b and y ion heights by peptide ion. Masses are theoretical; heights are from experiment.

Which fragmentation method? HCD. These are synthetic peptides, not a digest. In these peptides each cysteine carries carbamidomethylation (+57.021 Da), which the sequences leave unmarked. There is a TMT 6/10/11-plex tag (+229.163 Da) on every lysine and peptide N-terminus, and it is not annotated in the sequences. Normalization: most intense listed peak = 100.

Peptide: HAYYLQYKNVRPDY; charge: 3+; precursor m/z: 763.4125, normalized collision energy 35
764.393, 100.0 b4
367.229, 97.7 b1
762.922, 78.2 y10++
438.266, 74.7 b2
601.330, 63.2 b3
961.504, 39.1 y13++
394.161, 34.5 y3
820.453, 28.7 b9++
382.700, 24.1 b4++
1283.695, 21.8 y8
182.081, 20.7 y1
877.477, 20.7 b5
925.986, 19.5 y12++
550.262, 17.2 y4
844.454, 14.9 y11++
1005.536, 13.8 b6
649.330, 12.6 y5
869.988, 12.6 b10++
560.819, 11.5 y7++
503.271, 10.3 b6++
642.351, 10.3 y8++
1120.631, 10.3 y7
297.108, 9.2 y2
706.380, 9.2 y9++
301.168, 6.9 b3++
1524.837, 4.6 y10

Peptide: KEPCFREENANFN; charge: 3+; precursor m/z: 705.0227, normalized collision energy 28
917.470, 100.0 b11++
358.739, 53.2 b2++
280.129, 39.2 y2
133.061, 38.0 y1
991.004, 26.6 b12++
860.448, 16.5 b10++
767.908, 8.9 b8++
824.930, 8.9 b9++
394.172, 5.1 y3
703.387, 5.1 b7++
1397.590, 5.1 y11
294.218, 3.8 b1++
487.281, 3.8 b4++
638.865, 3.8 b6++
716.471, 3.8 b2
560.815, 2.5 b5++
587.428, 2.5 b1

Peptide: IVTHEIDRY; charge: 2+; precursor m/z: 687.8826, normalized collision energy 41
338.182, 100.0 y2
543.370, 100.0 b3
343.254, 78.0 b1
442.323, 50.0 b2
340.718, 41.0 b4++
405.240, 36.0 b5++
566.293, 35.0 y4
1032.511, 31.0 y8
809.472, 25.0 b5
933.442, 23.0 y7
680.429, 21.0 b4
1037.583, 21.0 b7
832.395, 20.0 y6
467.225, 19.0 y7++
695.336, 14.0 y5
519.295, 10.0 b7++
182.081, 9.0 y1

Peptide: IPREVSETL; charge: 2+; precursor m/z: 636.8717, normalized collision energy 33
343.254, 100.0 b1
930.489, 98.0 y8
520.801, 96.0 b7++
571.324, 79.0 b8++
233.150, 55.0 y2
363.229, 18.0 b4++
1040.594, 14.0 b7
412.763, 13.0 b5++
456.279, 13.0 b6++
132.102, 12.0 y1
362.192, 3.0 y3
824.519, 3.0 b5
911.551, 3.0 b6
449.224, 2.0 y4
725.451, 2.0 b4
1141.641, 2.0 b8

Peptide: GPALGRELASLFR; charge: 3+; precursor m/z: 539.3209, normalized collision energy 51
175.119, 100.0 y1
455.282, 99.0 b3
287.192, 62.0 b1
568.366, 33.0 b4
593.341, 26.0 y5
706.425, 19.0 y6
625.387, 18.0 b5
384.244, 16.0 b2
522.303, 16.0 y4
322.187, 14.0 y2
391.248, 14.0 b6++
455.769, 14.0 b7++
835.467, 14.0 y7
512.311, 11.0 b8++
547.830, 10.0 b9++
435.271, 7.0 y3
591.346, 7.0 b10++
910.531, 3.0 b7
496.288, 2.0 y8++
581.341, 2.0 y10++
616.859, 2.0 y11++
665.385, 2.0 y12++
721.422, 2.0 b12++
524.799, 1.0 y9++
1094.652, 1.0 b9

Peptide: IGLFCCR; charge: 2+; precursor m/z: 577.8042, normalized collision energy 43
513.360, 100.0 b3
175.119, 56.0 y1
812.354, 54.0 y6
660.428, 52.0 b4
400.276, 50.0 b2
343.254, 46.0 b1
335.150, 16.0 y2
642.249, 12.0 y4
820.459, 8.0 b5
495.180, 7.0 y3